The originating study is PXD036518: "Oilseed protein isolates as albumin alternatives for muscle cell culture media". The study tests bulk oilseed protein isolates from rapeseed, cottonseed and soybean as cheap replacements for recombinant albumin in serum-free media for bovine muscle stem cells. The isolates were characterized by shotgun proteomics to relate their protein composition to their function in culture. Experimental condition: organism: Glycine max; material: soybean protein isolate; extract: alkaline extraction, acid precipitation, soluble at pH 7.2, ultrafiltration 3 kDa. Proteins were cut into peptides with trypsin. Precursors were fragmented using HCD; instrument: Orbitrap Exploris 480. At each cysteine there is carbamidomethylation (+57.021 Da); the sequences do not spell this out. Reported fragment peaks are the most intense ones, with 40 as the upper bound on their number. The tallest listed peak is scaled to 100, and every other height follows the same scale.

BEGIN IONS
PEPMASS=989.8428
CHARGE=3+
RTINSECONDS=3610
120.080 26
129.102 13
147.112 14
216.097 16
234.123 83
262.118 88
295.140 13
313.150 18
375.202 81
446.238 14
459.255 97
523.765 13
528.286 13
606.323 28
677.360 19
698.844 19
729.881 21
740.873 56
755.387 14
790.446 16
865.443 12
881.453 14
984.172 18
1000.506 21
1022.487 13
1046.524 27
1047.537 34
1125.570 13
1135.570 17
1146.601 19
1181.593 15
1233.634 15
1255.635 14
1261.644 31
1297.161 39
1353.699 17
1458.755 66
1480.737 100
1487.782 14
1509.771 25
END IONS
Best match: no confident match
Measured neutral mass: 2966.507 Da